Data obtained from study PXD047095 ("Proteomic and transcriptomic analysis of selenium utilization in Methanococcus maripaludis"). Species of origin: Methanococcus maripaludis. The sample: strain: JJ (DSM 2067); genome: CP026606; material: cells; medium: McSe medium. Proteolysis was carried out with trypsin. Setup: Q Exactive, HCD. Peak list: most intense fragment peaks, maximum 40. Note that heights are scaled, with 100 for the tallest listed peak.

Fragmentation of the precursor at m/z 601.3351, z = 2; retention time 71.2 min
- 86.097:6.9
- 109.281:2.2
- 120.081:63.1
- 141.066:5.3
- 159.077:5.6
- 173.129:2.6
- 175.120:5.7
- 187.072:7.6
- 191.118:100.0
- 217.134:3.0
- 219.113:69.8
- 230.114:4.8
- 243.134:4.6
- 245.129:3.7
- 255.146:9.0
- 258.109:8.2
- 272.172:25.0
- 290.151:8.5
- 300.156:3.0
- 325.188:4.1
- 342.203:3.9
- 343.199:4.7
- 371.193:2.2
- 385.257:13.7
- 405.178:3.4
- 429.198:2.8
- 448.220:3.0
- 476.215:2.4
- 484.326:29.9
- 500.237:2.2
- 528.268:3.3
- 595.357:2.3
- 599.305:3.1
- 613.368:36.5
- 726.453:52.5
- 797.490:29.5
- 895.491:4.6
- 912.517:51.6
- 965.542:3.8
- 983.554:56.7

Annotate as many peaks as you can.
175.120 is y1 +R; 272.172 is y2 +P; 385.257 is y3 +I; 484.326 is y4 +V; 613.368 is y5 +E; 726.453 is y6 +L; 797.490 is y7 +A; 912.517 is y8 +D; 983.554 is y9 +A; 219.113 is b2 +AF; 290.151 is b3 +A; 405.178 is b4 +D; 476.215 is b5 +A; 255.146 is y2-NH3; 595.357 is y5-H2O; 895.491 is y8-NH3; 965.542 is y9-H2O; 191.118 is a2; 448.220 is a5; 159.077 is internal AD-CO; 187.072 is internal AD; 243.134 is internal LE; 258.109 is internal ADA; 300.156 is internal DAL; 342.203 is internal LEV; 371.193 is internal ADAL; 429.198 is internal DALE; 86.097 is immonium L/I; 120.081 is immonium F

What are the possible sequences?
AFADALEVIPR (confidence 99%)

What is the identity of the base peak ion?
Peak at m/z 191.118, assigned a2: the first 2 residues (AF), charge 1+, minus CO.

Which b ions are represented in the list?
b2, b3, b4 and b5.

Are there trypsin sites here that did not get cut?
No missed cleavages.